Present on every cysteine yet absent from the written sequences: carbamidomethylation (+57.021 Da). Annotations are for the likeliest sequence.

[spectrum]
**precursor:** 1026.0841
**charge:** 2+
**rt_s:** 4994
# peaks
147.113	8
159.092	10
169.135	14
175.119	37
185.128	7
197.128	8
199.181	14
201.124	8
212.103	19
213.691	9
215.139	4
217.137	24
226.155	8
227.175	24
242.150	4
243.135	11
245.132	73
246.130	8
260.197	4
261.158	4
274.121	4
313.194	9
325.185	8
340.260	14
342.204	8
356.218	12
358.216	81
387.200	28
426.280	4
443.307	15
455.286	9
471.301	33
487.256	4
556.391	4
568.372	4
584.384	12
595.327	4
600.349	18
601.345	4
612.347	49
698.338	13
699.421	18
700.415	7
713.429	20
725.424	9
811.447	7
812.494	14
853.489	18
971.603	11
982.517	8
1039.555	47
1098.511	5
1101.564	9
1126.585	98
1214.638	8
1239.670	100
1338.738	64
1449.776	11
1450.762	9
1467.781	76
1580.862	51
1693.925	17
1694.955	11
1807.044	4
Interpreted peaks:
175.119  y1
199.181  int. LL-CO
201.124  int. IS
215.139  int. LE-CO
217.137  a2
226.155  int. PK
227.175  int. LL
242.150  int. QL
243.135  int. LE
245.132  b2
340.260  int. LLL
342.204  int. LEV
356.218  int. LLE
358.216  b3
387.200  y3
443.307  a4
455.286  int. LLEV
471.301  b4
556.391  a5
584.384  b5
612.347  y5
713.429  b6
725.424  y6
812.494  b7
853.489  y7
1039.555  y9
1126.585  y10
1239.670  y11
1338.738  y12
1449.776  y13-H2O
1450.762  y13-NH3
1467.781  y13
1580.862  y14
1807.044  y16
First choice: LMLLLEVISGEQLPKPDR (confidence 99%)
Modified residues: none | Formula: C92H159N23O27S | Precursor error: +1.9 ppm | Cleavages seen: 13 of 17 | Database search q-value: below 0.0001 | Species: Dreissena polymorpha | Order taken from the database: L1-M2, G10-E11, P14-K15, P16-D17

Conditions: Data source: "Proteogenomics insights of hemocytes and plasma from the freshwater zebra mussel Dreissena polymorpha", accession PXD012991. The sample was taken from Dreissena polymorpha. Protease used: trypsin. Acquisition was done on Q Exactive.